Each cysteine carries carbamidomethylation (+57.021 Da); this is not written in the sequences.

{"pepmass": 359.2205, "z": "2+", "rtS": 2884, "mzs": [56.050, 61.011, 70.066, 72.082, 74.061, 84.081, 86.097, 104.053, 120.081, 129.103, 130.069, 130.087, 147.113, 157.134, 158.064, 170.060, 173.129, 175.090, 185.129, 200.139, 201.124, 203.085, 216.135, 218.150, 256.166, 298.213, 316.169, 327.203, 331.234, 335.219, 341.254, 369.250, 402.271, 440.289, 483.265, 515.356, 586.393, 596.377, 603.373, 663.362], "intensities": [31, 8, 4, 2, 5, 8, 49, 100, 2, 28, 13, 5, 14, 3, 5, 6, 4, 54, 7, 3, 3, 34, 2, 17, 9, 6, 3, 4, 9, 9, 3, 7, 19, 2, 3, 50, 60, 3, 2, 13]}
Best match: MALALAK [confident]
Modifications: none
Chemical formula: C32H60N8O8S
Theoretical neutral mass: 716.4255 Da
Explained intensity: 80%
Bond coverage: 6 of 6
From protein: 2-deoxy-D-gluconate 3-dehydrogenase (CNAG_00126, J9VD96)
Protein positions: 28-34
Observed mass: 716.426 Da
Identified fragments:
y1	147.113
y2	218.150
y3	331.234
y4	402.271
y5	515.356
y6	586.393
b2	203.085
b3	316.169
y1-H2O	129.103
y1-NH3	130.087
y2-H2O	200.139
y2-NH3	201.124
a2	175.090
int AL-CO	157.134
int AL	185.129
int ALA	256.166
int LAL	298.213
int ALAL	369.250
immonium K-NH3	84.081
immonium L/I	86.097
immonium M	104.053

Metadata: The biological material was derived from Cryptococcus neoformans VNI. Conditions of this sample: strain: clinical isolate 2807 (VNI); material: cytoplasmic protein extract of yeast cells; medium: minimal medium. Proteolysis was carried out with trypsin. Data acquired on Q Exactive HF.